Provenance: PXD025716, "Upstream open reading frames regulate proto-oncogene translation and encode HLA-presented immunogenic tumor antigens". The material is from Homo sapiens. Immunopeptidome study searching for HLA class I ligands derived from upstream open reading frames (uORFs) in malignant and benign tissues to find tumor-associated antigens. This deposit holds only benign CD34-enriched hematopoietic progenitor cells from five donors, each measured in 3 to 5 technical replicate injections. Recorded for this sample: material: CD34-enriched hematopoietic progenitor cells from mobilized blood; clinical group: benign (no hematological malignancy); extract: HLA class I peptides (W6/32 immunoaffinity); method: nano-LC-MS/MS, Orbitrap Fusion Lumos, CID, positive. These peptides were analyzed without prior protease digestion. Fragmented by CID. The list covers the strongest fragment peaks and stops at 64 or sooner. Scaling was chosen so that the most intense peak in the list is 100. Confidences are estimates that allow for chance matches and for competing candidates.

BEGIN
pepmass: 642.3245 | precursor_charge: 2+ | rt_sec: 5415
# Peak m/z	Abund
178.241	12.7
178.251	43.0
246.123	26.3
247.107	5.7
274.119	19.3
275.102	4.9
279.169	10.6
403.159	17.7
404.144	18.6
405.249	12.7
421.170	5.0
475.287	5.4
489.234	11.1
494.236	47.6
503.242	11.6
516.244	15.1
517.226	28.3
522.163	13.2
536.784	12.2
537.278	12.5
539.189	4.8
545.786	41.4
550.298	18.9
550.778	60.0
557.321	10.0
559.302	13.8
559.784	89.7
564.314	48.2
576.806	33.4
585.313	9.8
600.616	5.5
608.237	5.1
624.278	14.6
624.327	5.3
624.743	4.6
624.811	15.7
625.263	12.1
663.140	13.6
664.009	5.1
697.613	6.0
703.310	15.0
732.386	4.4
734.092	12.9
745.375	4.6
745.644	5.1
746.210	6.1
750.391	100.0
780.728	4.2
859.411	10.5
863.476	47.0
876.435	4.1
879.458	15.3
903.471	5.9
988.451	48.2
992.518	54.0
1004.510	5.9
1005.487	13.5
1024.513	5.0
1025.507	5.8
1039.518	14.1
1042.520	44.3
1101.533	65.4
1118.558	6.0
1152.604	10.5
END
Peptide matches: {"QYEIWRELF": "99%"}
Molecular formula: C62H86N14O16; Monoisotopic mass: 1282.6346 Da; Matched intensity: 59%; Bonds covered: 7 of 8; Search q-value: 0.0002; Source protein: Platelet-activating factor acetylhydrolase IB subunit alpha2 (PAFAH1B2, P68402); Location: 55-63; Observed mass: 1282.634 Da; Residues the ladder does not order: Q1-Y2
Matched peaks: 274.119 b2-18 | 275.102 b2-17 | 279.169 y2 | 403.159 b3-18 | 404.144 b3-17 | 421.170 b3 | 494.236 b7-18^2 | 503.242 b7^2 | 516.244 b4-18 | 517.226 b4-17 | 550.778 b8-18^2 | 559.784 b8^2 | 564.314 y4 | 585.313 int. EIWR | 703.310 b5-17 | 732.386 y5-18 | 750.391 y5 | 859.411 b6-17 | 863.476 y6 | 876.435 b6 | 988.451 b7-17 | 992.518 y7 | 1101.533 b8-17 | 1118.558 b8